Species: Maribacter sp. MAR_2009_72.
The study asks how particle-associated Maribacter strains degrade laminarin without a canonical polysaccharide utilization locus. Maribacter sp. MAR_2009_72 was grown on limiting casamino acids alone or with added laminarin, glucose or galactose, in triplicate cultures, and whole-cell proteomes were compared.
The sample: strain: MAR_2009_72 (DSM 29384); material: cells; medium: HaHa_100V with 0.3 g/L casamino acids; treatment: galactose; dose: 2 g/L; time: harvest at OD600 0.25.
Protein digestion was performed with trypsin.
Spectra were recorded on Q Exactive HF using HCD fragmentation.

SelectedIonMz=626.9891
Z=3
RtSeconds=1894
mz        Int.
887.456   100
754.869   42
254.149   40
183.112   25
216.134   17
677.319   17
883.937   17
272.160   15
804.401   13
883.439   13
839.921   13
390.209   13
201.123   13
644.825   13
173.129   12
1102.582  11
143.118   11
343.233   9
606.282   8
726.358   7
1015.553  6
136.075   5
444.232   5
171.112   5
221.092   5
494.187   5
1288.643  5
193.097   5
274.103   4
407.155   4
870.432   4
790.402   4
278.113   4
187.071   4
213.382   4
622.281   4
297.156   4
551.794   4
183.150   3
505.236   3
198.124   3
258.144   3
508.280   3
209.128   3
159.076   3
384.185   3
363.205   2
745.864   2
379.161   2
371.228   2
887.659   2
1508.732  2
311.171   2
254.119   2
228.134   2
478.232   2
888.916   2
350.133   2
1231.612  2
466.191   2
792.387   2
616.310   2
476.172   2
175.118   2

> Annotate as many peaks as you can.
175.118	y1
390.209	y3
505.236	y4
606.282	y5
677.319	y6
790.402	y7
887.456	y8
444.232	y8^2+
1015.553	y9
508.280	y9^2+
1102.582	y10
551.794	y10^2+
616.310	y11^2+
1288.643	y12
644.825	y12^2+
726.358	y13^2+
1508.732	y14
754.869	y14^2+
804.401	y15^2+
839.921	y16^2+
883.439	y17^2+
201.123	b2
272.160	b3
371.228	b4
870.432	y8-NH3
745.864	y14-H2O^2+
183.112	b2-H2O
254.149	b3-H2O
173.129	a2
343.233	a4
143.118	internal AV-CO
159.076	internal SA
171.112	internal AV
187.071	internal GE
193.097	internal GY-CO
198.124	internal SK-H2O
216.134	internal SK
221.092	internal GY
228.134	internal AVG
258.144	internal SAV
274.103	internal GES
278.113	internal GYG
350.133	internal YGE
407.155	internal GYGE
136.075	immonium Y
883.937	y17^2+ isotope

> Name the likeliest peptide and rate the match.
LSAVGYGESKPIATN(deam)NTR
Assignment confidence: 98%

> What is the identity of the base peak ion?
That's y8 at m/z 887.456, in other words the last 8 residues (PIATNNTR), charge 1+.

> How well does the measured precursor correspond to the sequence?
That is an error of -1.5 ppm, since the calculated m/z is 626.9900.

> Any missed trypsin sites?
There are none.